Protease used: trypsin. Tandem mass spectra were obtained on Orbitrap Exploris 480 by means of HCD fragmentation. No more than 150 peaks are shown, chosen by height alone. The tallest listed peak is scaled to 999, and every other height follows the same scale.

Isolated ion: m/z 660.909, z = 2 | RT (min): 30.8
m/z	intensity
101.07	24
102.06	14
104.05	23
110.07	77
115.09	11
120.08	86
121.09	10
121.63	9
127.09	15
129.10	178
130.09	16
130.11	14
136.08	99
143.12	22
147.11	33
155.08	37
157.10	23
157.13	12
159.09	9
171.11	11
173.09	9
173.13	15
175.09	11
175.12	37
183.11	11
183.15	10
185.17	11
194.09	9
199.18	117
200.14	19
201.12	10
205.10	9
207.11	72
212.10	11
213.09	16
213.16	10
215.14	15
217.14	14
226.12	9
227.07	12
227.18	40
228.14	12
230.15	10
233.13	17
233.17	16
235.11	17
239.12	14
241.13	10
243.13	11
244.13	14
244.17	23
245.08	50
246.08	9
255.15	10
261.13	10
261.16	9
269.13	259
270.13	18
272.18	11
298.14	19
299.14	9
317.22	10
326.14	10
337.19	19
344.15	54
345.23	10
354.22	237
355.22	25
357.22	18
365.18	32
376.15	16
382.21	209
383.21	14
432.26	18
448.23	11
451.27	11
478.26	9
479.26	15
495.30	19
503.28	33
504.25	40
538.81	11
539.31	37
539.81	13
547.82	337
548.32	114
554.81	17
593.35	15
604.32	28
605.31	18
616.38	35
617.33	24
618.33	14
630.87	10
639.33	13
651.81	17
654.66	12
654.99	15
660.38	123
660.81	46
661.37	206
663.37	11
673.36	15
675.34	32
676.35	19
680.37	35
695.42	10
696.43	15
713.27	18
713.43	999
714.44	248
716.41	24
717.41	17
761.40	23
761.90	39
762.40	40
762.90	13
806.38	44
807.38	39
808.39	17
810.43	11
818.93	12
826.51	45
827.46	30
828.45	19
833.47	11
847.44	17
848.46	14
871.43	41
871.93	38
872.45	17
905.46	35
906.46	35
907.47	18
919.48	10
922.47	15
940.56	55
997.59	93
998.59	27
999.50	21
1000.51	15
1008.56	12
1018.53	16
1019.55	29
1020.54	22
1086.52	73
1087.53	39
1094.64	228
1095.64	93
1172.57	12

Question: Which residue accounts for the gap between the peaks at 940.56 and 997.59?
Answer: Gap 57.03: glycine (G), residue mass 57.02.

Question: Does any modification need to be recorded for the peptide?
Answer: No modification to report.

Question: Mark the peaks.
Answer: y1+ +R at 175.12, y4+ +AVS at 432.26, y6+ +IA at 616.38, y7+ +P at 713.43, y7++ at 357.22, y8+ +I at 826.51, y9+ +N at 940.56, y10+ +G at 997.59, y11+ +P at 1094.64, y11++ at 547.82, b2+ +LL at 227.18, b5+ +PGN at 495.30, y7-H2O+ at 695.42, y11-H2O++ at 538.81, y11-NH3++ at 539.31, a2+ at 199.18, internal PG-CO at 127.09, internal AV-CO at 143.12, internal PG at 155.08, internal AV at 171.11, internal NI-CO at 200.14, internal NI at 228.14, internal PGN at 269.13, internal LPGN at 382.21, internal PGNIP at 479.26, internal PGN iso1 at 270.13, internal LPGN iso1 at 383.21, y11++ iso1 at 548.32, y7+ iso1 at 714.44, y10+ iso1 at 998.59, y11+ iso1 at 1095.64

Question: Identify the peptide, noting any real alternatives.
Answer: LLPGNIPIAAVSR
Confidence in the match: confident, 99%
Probable second peptide in the scan: EDVIPYDKLVMATGSSPR, 3+, precursor 660.01. Ions: b2+ at 245.08, y2+ at 272.18, b3+ at 344.15, y7+ at 675.34, y8+ at 806.38, y9+ at 905.46